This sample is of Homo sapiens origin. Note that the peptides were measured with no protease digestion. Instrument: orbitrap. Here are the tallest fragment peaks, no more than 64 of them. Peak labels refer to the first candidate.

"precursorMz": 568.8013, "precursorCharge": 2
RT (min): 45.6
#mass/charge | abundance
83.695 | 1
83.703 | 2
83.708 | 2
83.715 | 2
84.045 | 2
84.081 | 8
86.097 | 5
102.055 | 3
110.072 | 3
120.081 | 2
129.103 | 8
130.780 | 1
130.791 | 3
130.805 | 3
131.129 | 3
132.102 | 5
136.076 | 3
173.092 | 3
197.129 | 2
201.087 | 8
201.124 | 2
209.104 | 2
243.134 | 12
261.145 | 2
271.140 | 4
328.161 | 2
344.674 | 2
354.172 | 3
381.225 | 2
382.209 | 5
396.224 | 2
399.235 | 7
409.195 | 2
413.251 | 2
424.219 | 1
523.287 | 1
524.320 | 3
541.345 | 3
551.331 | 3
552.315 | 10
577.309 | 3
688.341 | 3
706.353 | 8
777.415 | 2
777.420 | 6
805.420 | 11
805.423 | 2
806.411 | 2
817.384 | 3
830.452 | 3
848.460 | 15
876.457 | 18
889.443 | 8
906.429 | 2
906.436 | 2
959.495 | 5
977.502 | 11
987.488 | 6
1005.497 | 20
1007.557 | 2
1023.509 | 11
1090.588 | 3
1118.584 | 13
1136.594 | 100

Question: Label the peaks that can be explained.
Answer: y1 +L = 132.102, y2 +E = 261.145, y8 = 1007.557, b4 = 577.309, b5 +E = 706.353, b6 +V = 805.420, b7 +A = 876.457, b8 +E = 1005.497, y2-H2O = 243.134, b5-H2O = 688.341, b5-H2O(2+) = 344.674, b8-H2O = 987.488, a1 = 102.055, a7 = 848.460, a8 = 977.502, prec = 1136.594, immonium E-H2O = 84.045, immonium K-NH3 = 84.081, immonium L/I = 86.097, immonium Y = 136.076

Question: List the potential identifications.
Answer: ERYKEVAEL - 99%

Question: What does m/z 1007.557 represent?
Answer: The ion y8 gives the peak at m/z 1007.557; it corresponds to the last 8 residues (RYKEVAEL), charge 1+.